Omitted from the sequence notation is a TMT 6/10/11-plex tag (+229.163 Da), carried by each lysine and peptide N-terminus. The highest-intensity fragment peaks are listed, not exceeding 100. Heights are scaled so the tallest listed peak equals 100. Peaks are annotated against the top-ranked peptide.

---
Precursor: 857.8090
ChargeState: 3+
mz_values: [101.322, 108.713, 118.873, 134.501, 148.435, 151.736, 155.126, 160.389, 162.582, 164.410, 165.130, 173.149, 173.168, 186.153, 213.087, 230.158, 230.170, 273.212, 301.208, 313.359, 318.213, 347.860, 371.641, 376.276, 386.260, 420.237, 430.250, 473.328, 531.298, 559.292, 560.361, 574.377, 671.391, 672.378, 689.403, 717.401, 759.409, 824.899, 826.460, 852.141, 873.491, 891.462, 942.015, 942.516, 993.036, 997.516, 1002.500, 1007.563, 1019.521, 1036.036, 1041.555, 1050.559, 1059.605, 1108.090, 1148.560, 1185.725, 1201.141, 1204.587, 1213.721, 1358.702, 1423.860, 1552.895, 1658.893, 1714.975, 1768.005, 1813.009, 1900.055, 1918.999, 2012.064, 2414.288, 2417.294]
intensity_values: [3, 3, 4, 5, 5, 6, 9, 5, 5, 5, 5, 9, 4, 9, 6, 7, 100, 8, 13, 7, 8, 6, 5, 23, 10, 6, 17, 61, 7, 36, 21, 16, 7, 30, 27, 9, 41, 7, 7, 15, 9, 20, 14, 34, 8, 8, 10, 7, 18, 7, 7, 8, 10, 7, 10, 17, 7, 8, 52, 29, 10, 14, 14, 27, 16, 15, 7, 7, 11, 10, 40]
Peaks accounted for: y1 +K at 376.28, y2 +P at 473.33, y3 +S at 560.36, y4 +E at 689.40, y6 +SD at 891.46, y7 +Q at 1019.52, y8 +E at 1148.56, y10 +PL at 1358.70, y12 +PK at 1813.01, y13 +S at 1900.06, b1 +A at 301.21, b2 +E at 430.25, b3 +E at 559.29, b4 +L at 672.38, b5 +S at 759.41, b7 +PK at 1213.72, b9 +PL at 1423.86, b10 +E at 1552.90, b12 +QS at 1768.01, b13^2 +D at 942.02, b14 +E at 2012.06, y4-H2O at 671.39, y7-NH3 at 1002.50, a1 at 273.21, a3 at 531.30, a7 at 1185.73, parent-NH3^3 at 852.14, intact tag at 230.17
Potential peptides:
- AEELSPKPLEQSDESPK | firm
Mods: only the fixed ones | Molecular formula: C104[13C]12H190N23[15N]3O38 | Share of listed intensity explained: 63% | Cleavages seen: 14 of 16 | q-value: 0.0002 | Protein's organism: Canis lupus | Measured neutral mass: 2570.405 Da | Order not fixed by the main ion series: P6-K7, P8-L9

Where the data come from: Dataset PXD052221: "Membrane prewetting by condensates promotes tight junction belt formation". Derived from Canis lupus familiaris. Conditions of this sample: strain: MDCK-II. Proteolysis: trypsin. What were the spectra measured on? Orbitrap Fusion Lumos.